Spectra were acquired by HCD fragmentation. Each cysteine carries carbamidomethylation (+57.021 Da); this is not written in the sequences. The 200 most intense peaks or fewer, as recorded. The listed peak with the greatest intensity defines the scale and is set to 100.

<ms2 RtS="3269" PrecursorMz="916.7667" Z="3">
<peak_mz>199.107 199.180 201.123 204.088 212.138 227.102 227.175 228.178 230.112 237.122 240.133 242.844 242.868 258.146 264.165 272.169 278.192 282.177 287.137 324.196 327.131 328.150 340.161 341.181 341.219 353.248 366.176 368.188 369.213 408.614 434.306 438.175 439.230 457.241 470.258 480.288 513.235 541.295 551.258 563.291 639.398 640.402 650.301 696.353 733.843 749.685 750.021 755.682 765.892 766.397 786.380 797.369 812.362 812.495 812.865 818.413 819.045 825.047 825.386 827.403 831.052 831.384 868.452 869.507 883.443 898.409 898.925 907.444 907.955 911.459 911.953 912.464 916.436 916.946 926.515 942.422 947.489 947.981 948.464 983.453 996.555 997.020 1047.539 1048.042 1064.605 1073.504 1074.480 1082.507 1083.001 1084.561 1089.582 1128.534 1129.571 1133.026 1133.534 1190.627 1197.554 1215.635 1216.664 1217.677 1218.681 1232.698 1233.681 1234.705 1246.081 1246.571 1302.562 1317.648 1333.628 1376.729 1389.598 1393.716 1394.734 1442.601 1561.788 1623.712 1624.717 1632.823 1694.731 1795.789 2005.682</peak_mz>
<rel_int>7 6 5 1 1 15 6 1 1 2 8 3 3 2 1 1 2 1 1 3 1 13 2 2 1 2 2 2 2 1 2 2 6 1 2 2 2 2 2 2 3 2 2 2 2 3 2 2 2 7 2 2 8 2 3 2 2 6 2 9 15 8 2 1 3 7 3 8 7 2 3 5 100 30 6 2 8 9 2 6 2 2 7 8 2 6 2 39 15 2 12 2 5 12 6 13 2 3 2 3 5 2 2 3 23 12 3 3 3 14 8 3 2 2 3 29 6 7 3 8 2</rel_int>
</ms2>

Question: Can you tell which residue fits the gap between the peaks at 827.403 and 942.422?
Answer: The spacing of 115.019 matches aspartate (D), whose residue mass is 115.027.

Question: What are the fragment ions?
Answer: 240.133 b(3)-H2O, 258.146 b(3), 272.169 y(2), 328.150 internal-PET, 369.213 internal-PTAV, 470.258 internal-PTAVT, 541.295 internal-PTAVTA, 563.291 y(4), 812.362 y(13)++, 812.865 y(13)++ isotope, 827.403 y(6), 831.052 y(22)+++, 831.384 y(22)+++ isotope, 898.409 y(15)++, 942.422 y(7), 983.453 y(17)++, 1073.504 y(19)-H2O++, 1082.507 y(19)++, 1083.001 y(19)++ isotope, 1133.026 y(20)++, 1133.534 y(20)++ isotope, 1197.554 y(21)++, 1246.081 y(22)++, 1302.562 y(10), 1389.598 y(11), 1623.712 y(13), 1624.717 y(13) isotope, 1694.731 y(14), 1795.789 y(15)

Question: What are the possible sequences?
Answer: ASVPETPTAVTAPHSSSWDTYYQPR (0.99)